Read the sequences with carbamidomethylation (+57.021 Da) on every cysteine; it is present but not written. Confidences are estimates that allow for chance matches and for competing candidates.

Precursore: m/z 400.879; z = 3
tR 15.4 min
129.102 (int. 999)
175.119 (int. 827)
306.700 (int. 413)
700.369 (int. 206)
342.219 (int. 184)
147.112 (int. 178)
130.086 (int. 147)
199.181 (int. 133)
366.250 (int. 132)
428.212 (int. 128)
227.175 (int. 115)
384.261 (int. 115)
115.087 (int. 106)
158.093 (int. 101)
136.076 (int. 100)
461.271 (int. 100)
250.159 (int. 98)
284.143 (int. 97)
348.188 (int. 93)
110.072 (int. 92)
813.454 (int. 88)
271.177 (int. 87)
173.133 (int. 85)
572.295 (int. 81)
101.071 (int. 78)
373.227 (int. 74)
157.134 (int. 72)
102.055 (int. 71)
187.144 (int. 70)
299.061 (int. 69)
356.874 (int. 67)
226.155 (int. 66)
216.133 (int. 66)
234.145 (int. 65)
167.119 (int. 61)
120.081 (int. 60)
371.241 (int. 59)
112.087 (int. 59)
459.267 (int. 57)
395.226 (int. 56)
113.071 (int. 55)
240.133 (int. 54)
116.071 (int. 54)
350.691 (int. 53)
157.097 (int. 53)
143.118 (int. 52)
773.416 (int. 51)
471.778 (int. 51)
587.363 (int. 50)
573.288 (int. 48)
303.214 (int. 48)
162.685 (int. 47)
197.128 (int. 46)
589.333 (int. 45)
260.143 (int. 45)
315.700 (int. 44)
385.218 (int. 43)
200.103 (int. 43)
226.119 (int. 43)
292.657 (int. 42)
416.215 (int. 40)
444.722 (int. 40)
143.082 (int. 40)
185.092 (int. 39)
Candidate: SPKDPSQLNSK (confidence 0.99)
Intensity explained: 30%; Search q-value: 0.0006; Taxon: Homo sapiens; Stretches of unproven order: S1-P2, P5-S6
Marked peaks:
129.102 → y1-H2O
147.112 → y1
130.086 → y1-NH3
428.212 → b4
461.271 → y4
348.188 → y3
101.071 → immonium Q
216.133 → y2-H2O
234.145 → y2
157.097 → b3^2
773.416 → y7
589.333 → y5
444.722 → y8^2
185.092 → b2

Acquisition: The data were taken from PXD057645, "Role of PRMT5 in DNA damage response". The sample was obtained from Homo sapiens. Experimental condition: treatment: untreated. The digesting enzyme was trypsin. Precursors were fragmented using HCD; instrument: Orbitrap Exploris 240.